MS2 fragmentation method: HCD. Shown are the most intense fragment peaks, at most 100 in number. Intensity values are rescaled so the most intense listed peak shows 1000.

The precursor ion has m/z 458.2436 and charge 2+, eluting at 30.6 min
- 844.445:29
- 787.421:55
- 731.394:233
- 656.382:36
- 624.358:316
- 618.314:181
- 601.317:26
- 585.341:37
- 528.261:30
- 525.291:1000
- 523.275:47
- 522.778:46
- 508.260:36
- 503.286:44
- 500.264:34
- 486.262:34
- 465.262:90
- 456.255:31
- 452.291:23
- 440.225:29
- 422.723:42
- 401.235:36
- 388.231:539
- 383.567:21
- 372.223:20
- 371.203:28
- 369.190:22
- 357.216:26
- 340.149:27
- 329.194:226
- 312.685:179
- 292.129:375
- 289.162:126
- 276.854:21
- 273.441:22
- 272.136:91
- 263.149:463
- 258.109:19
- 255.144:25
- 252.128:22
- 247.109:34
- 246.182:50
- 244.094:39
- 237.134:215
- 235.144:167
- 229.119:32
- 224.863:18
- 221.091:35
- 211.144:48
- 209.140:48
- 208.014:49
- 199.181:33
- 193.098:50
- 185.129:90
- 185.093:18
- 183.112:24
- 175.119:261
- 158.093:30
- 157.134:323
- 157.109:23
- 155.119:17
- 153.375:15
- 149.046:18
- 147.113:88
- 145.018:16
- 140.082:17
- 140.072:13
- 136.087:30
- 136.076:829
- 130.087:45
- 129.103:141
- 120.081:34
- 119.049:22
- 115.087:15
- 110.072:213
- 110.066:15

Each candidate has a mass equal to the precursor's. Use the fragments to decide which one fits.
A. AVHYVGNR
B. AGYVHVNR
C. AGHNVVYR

B, that is, AGYVHVNR. A count of matched b and y ions gives 4 for A, 12 for B and 4 for C.

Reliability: 0.99
Peak identities: 525.291 y4; 136.076 Imm-Y; 388.231 y3; 263.149 y4^2; 292.129 b3; 624.358 y5; 175.119 y1; 237.134 VH internal; 110.072 Imm-H; 312.685 y5^2; 289.162 y2; 272.136 y2-NH3; 787.421 y6; 193.098 GY-CO internal; 209.140 VH-CO internal; 422.723 y7^2; 508.260 y4-NH3; 221.091 GY internal; 500.264 a5; 158.093 y1-NH3; 528.261 b5; 844.445 y7; 371.203 y3-NH3; 157.109 y1-H2O